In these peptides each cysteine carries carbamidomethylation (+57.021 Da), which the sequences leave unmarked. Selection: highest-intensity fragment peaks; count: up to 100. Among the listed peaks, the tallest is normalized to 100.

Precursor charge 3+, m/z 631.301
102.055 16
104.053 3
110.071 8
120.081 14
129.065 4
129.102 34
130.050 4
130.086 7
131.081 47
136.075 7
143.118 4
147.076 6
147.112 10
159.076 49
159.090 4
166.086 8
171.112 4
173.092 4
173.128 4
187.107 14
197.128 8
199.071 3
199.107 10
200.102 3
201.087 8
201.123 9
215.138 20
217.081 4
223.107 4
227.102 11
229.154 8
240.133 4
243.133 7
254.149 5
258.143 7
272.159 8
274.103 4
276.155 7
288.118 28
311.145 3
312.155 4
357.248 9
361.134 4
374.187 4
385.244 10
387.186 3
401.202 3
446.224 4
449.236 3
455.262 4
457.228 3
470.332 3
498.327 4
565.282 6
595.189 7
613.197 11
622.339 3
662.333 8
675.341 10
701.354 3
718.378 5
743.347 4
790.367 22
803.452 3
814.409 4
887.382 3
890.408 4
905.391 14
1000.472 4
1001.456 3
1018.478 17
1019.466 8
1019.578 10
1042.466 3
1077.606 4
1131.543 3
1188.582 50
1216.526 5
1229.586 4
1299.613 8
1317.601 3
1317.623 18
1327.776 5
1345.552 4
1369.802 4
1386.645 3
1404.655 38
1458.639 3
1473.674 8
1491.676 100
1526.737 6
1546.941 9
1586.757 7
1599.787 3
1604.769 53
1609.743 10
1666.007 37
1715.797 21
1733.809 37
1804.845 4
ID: SAELSSEGILDDRNEEK
Estimated confidence: 0.99
Calculated mass: 1890.8807 Da | Protein match: Ezrin (Ezr, P26040) | Residues: 500-516 | Protein's organism: Mus musculus | Precursor neutral mass: 1890.881 Da | Residues whose order the peaks leave open: G8-I9, R13-E15
Matched peaks:
* 102.055 = imm. E
* 129.102 = y1-H2O
* 130.086 = y1-NH3
* 131.081 = a2
* 143.118 = GI-CO internal
* 147.112 = y1
* 159.076 = b2
* 171.112 = GI internal
* 173.092 = AE-CO internal
* 173.128 = LS-CO internal
* 199.071 = SE-H2O internal
* 201.087 = AE internal
* 201.123 = LS internal
* 215.138 = EL-CO internal
* 217.081 = SE internal
* 243.133 = EL internal
* 258.143 = y2-H2O
* 274.103 = SEG internal
* 276.155 = y2
* 288.118 = b3
* 361.134 = SSEG internal
* 387.186 = y3-H2O
* 401.202 = b4
* 457.228 = ILDD internal
* 675.341 = y5
* 790.367 = y6
* 887.382 = y7-H2O
* 905.391 = y7
* 1000.472 = y8-H2O
* 1001.456 = y8-NH3
* 1018.478 = y8
* 1188.582 = y10
* 1299.613 = y11-H2O
* 1317.623 = y11
* 1386.645 = y12-H2O
* 1404.655 = y12
* 1473.674 = y13-H2O
* 1491.676 = y13
* 1586.757 = y14-H2O
* 1604.769 = y14
* 1715.797 = y15-H2O
* 1733.809 = y15
* 1804.845 = y16

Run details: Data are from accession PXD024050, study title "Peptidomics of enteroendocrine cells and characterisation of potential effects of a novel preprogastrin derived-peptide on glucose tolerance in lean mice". The sample was taken from Mus musculus. FACS-sorted cells or tissue homogenised in 6 M guanidine HCl, 80% acetonitrile precipitation, HLB µElution SPE, reduction and alkylation; nano-flow LC-MS/MS on Q Exactive Plus, data-dependent acquisition, PEAKS identification. The peptides went into the measurement without being digested by a protease.